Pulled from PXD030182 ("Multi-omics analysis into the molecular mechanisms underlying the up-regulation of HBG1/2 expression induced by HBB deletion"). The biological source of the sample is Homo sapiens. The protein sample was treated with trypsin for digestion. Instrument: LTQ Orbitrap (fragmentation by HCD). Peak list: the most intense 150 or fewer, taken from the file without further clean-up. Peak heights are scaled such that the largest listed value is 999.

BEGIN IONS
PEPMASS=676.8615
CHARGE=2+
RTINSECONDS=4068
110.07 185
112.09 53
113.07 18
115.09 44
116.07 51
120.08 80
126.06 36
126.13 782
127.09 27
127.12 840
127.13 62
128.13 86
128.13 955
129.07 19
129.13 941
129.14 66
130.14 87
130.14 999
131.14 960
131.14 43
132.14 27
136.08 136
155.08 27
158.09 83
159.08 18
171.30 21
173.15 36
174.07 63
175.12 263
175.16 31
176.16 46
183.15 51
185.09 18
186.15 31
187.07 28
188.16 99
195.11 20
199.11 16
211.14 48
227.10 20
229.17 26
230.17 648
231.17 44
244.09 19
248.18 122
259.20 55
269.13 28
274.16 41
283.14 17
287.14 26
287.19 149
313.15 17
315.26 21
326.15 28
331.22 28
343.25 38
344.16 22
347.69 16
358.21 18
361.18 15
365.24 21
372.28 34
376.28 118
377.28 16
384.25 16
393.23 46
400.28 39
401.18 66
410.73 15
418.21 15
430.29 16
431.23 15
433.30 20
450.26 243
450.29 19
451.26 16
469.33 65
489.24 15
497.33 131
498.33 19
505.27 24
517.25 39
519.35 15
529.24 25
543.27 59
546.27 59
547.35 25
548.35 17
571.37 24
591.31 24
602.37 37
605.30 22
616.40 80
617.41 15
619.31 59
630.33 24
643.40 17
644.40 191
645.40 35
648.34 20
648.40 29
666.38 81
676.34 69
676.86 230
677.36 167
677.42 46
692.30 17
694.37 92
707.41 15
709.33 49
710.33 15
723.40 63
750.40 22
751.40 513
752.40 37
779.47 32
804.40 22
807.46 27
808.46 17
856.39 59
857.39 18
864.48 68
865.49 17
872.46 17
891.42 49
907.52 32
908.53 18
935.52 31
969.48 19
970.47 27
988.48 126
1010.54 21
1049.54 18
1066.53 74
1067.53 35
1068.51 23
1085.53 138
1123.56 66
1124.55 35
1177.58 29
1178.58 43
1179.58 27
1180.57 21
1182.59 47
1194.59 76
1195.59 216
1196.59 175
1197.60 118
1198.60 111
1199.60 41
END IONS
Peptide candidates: {"[TMT6plex]-GPLFYGAGGER": "99%"}
Modifications: a TMT 6/10/11-plex tag on the N-terminus
Elemental formula: C59[13C]4H94N15[15N]O17
Monoisotopic mass: 1351.7087 Da
Error: -0.2 ppm
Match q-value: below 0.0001
Protein's organism: Homo sapiens
Residues whose order the peaks leave open: G9-E10
Assignments: 112.09 = imm. R-NH3 | 120.08 = imm. F | 126.13 = reporter | 127.12 = reporter | 127.13 = reporter | 128.13 = reporter | 128.13 = reporter | 129.13 = reporter | 129.14 = reporter | 130.14 = reporter | 130.14 = reporter | 131.14 = reporter | 131.14 = reporter | 132.14 = reporter 13C | 136.08 = imm. Y | 158.09 = y(1)-NH3 | 175.12 = y(1) | 230.17 = cleaved tag | 231.17 = cleaved tag 13C | 244.09 = internal GGE | 259.20 = a(1) | 287.14 = y(2)-NH3 | 287.19 = b(1) | 344.16 = y(3)-NH3 | 358.21 = internal PLF | 361.18 = y(3) | 384.25 = b(2) | 401.18 = y(4)-NH3 | 418.21 = y(4) | 469.33 = a(3) | 489.24 = y(5) | 497.33 = b(3) | 498.33 = b(3) 13C | 529.24 = y(6)-NH3 | 546.27 = y(6) | 616.40 = a(4) | 617.41 = a(4) 13C | 644.40 = b(4) | 645.40 = b(4) 13C | 676.86 = precursor++ | 677.36 = precursor++ 13C | 692.30 = y(7)-NH3 | 709.33 = y(7) | 710.33 = y(7) 13C | 779.47 = a(5) | 807.46 = b(5) | 808.46 = b(5) 13C | 856.39 = y(8) | 857.39 = y(8) 13C | 864.48 = b(6) | 865.49 = b(6) 13C | 907.52 = a(7) | 908.53 = a(7) 13C | 935.52 = b(7) | 969.48 = y(9) | 1066.53 = y(10) | 1067.53 = y(10) 13C
Likely co-fragmented peptide: [TMT6plex]-YGPFGPPPPSQASSGQAR, 3+, precursor 677.35. Ions: 431.23 = y(4) | 450.26 = b(2) | 605.30 = y(6) | 676.34 = y(7) | 694.37 = b(4) | 751.40 = b(5) | 804.40 = y(8) | 891.42 = y(9) | 988.48 = y(10) | 1085.53 = y(11) | 1182.59 = y(12)